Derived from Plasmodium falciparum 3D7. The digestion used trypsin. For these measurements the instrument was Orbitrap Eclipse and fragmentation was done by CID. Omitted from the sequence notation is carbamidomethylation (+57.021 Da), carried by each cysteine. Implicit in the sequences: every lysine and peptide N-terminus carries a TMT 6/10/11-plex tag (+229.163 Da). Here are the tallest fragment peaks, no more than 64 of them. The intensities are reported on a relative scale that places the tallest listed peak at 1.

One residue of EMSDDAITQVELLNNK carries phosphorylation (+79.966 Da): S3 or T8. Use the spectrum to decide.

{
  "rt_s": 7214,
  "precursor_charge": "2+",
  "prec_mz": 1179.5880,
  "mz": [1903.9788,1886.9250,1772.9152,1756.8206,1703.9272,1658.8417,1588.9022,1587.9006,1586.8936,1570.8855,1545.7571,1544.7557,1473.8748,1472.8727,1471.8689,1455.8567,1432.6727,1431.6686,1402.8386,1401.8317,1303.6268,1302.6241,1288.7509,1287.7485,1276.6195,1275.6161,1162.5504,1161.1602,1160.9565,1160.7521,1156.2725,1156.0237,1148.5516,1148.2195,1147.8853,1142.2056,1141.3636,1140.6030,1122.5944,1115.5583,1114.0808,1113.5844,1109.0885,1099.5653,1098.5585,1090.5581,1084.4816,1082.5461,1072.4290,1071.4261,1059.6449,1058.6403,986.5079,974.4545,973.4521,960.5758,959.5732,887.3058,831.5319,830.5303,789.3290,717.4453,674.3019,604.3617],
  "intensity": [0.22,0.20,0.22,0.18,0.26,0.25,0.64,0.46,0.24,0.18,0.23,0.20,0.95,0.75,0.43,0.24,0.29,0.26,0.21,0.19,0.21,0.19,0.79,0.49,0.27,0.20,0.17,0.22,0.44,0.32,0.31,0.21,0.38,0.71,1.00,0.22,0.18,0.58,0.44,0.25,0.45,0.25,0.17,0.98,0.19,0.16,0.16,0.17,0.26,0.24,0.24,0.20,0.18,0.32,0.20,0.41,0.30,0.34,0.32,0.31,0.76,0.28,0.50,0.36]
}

The site is S3, that is, EMS[Phospho]DDAITQVELLNNK. There is a fit between b5 at 887.3058, y9 at 1287.7485 and y11 at 1471.8689 and S3, and none between b5 at 887.3058, y9 at 1287.7485 and y11 at 1471.8689 and T8.

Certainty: almost certain, 99%
Fragment annotation: y3 at 604.3617, b4-H3PO4 at 674.3019, y4 at 717.4453, b5-H3PO4 at 789.3290, y5 at 830.5303, y5 isotope at 831.5319, b5 at 887.3058, y6 at 959.5732, b7-H3PO4 at 973.4521, y7 at 1058.6403, y7 isotope at 1059.6449, b7 at 1071.4261, b7 isotope at 1072.4290, y9 at 1287.7485, y11 at 1471.8689, y11 isotope at 1472.8727, y11 2nd isotope at 1473.8748, y12 at 1586.8936